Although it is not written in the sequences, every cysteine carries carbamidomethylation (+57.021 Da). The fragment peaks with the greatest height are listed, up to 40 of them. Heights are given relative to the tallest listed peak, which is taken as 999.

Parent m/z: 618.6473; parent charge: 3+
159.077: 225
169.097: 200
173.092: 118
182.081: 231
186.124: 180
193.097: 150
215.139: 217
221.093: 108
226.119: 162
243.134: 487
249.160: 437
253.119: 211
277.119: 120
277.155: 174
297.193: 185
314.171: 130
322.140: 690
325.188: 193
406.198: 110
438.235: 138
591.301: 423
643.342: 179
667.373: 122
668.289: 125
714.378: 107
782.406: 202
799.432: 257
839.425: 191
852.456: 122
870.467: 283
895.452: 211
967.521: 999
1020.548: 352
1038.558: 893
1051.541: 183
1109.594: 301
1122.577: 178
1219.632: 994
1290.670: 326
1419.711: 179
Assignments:
182.081	y1+ +Y
253.119	y2+ +A
438.235	y4+ +GK
668.289	y6+ +DD
895.452	y8+ +KV
1051.541	y10+ +GV
1122.577	y11+ +A
1219.632	y12+ +P
1290.670	y13+ +A
1419.711	y14+ +E
159.077	b2+ +TG
322.140	b3+ +Y
839.425	y16-H2O++
226.119	internal PAG
314.171	internal LEA
325.188	internal PAGV
406.198	internal YLE
Ranking:
1. TGYLEAPAGVKVDDGKAY (prob. 99%)
Modifications: none | Molecular formula: C83H128N20O28 | Calculated mass: 1852.9207 Da | Matched intensity: 40% | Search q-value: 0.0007 | Protein match: Cytochrome c domain-containing protein (cyc-1, Q18853) | Position in protein: 168-185 | Precursor neutral mass: 1852.920 Da | Residues the ladder does not order: T1-G2, G9-V10, K11-V12, G15-K16

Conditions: Organism(s): Caenorhabditis elegans. Conditions of this sample: strain: syp-4::ha(ie29); gfp::cosa-1(meIs8); genotype: HA-tagged SYP-4, GFP-tagged COSA-1; material: meiotic nuclei from germline; time: young adult (48 hours after L1); medium: peptone-enriched nematode growth medium with E. coli OP50; treatment: bait: anti-HA antibody (SYP-4::HA); extract: anti-HA immunoprecipitation, in-gel digestion. The proteins had been digested by chymotrypsin.